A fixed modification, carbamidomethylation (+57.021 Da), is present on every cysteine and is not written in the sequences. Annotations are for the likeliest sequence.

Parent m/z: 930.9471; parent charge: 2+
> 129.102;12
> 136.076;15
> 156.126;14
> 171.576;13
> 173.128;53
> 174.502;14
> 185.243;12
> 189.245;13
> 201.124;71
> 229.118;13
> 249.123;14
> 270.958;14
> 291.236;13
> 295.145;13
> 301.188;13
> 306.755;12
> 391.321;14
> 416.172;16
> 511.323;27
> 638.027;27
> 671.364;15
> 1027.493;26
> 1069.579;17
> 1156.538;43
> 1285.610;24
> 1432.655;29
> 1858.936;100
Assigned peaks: 301.188 (y3 +GPK), 511.323 (y5 +PI), 1027.493 (y10), 1156.538 (y11 +E), 1285.610 (y12 +E), 1432.655 (y13 +F), 201.124 (b2 +TV), 129.102 (y1-18), 173.128 (a2), 229.118 (int. VE)
Putative peptide: TVVEFEEDDATNPIGPK
Probability correct: 0.90
Mods: none; Theoretical neutral mass: 1859.8789 Da; Precursor mass error: +0.4 ppm; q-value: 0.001; Residues the ladder does not order: T1-V2, V3-E4, D8-N12, P13-I14, G15-K17

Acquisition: The sample derives from Arabidopsis thaliana. Recorded for this sample: material: seedlings; time: 14 days; extract: anti-GFP co-immunoprecipitate. The digesting enzyme was trypsin. Acquisition was done on Q Exactive. Multiply charged fragments may be listed at their singly charged m/z, since the data were charge-deconvoluted.